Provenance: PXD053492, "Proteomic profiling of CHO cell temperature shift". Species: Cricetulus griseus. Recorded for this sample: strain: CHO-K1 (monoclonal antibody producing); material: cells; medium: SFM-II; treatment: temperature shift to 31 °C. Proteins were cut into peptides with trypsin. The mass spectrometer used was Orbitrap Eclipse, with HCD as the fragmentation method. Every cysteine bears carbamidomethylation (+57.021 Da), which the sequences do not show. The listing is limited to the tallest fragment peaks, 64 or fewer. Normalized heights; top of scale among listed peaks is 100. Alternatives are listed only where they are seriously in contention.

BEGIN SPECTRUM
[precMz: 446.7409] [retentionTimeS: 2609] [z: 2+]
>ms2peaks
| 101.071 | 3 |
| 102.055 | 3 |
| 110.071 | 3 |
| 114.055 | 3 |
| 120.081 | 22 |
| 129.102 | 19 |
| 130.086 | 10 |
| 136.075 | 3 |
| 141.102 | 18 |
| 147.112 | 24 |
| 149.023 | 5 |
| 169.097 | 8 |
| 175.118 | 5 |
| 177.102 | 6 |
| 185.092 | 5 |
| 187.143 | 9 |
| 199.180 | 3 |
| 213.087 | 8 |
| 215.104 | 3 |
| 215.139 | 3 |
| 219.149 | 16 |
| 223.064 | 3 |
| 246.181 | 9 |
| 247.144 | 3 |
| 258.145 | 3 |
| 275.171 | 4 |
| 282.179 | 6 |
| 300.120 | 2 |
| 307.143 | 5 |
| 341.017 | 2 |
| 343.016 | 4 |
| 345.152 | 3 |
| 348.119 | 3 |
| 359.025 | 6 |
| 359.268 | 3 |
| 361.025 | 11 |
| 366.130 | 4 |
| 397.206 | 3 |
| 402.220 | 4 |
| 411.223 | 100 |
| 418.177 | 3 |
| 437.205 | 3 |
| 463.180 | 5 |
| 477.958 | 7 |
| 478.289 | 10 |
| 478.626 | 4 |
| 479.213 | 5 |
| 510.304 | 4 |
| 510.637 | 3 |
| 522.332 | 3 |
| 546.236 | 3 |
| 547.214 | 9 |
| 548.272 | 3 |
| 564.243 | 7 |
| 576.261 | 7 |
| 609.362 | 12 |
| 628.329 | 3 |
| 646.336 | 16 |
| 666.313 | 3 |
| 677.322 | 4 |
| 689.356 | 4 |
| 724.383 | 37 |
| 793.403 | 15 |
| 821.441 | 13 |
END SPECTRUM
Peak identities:
129.102,y1-18
130.086,y1-17
136.075,Y immonium
141.102,a2
147.112,y1
169.097,b2
185.092,internal PD-28
213.087,internal PD
246.181,y2
300.120,internal PDS
348.119,internal DSY-18
359.268,y3
366.130,internal DSY
402.220,y7-18^2
411.223,y7^2
463.180,internal PDSY
479.213,internal DSYI
522.332,y4
576.261,internal PDSYI
609.362,y5
724.383,y6
821.441,y7
Interpretation: APDSYIVK (high, 99%)
Elemental formula: C41H65N9O13
Error: -3.3 ppm
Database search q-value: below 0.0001
Residues whose order the peaks leave open: none